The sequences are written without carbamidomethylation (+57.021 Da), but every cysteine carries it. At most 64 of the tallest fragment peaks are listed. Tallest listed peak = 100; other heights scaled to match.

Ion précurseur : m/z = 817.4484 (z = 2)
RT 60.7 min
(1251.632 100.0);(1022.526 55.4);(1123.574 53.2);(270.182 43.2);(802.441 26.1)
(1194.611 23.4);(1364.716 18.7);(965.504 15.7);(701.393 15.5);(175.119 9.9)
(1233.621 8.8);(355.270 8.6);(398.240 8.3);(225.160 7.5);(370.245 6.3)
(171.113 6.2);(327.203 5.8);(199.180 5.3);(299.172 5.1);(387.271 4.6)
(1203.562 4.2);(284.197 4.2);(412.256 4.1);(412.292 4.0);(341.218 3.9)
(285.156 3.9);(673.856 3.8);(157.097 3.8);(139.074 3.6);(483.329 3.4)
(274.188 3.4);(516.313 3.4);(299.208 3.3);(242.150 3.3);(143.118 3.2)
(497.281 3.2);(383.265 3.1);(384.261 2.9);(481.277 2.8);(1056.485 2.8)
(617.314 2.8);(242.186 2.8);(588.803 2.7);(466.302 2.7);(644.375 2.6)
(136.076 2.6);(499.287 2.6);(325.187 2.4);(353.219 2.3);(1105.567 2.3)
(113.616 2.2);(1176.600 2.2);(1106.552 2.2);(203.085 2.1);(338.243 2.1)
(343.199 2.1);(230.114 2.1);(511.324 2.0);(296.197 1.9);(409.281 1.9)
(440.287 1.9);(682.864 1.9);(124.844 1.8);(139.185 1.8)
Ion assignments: 136.08 is immonium Y; 143.12 is int(GI-CO); 157.10 is b2; 171.11 is int(GI); 175.12 is y1; 230.11 is int(GAT); 242.15 is int(IGA); 242.19 is a3; 270.18 is b3; 274.19 is y2; 284.20 is int(GII); 341.22 is int(GIIG); 343.20 is int(IGAT); 355.27 is a4; 370.25 is y3-NH3; 383.27 is b4; 387.27 is y3; 412.29 is a5; 440.29 is b5; 483.33 is a6; 499.29 is y4-NH3; 511.32 is b6; 516.31 is y4; 588.80 is y11-H2O++; 617.31 is y12-H2O++; 644.38 is y5; 673.86 is y13-H2O++; 682.86 is y13++; 701.39 is y6; 802.44 is y7; 965.50 is y8; 1022.53 is y9; 1105.57 is y10-H2O; 1106.55 is y10-NH3; 1123.57 is y10; 1176.60 is y11-H2O; 1194.61 is y11; 1233.62 is y12-H2O; 1251.63 is y12; 1364.72 is y13
Sequence: VGIIGATGYTGQELVR
How sure: confident, 99%
Other possibilities: none
PTMs: none
Calculated monoisotopic mass: 1632.8835 Da
Error: -0.8 ppm
Cleavages seen: 14 of 15
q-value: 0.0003
Observed mass: 1632.882 Da
Residues whose order the peaks leave open: V1-G2

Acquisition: Peptides were produced with trypsin as the protease. The peptide ions were fragmented by HCD; the mass spectrometer was Orbitrap Exploris 480.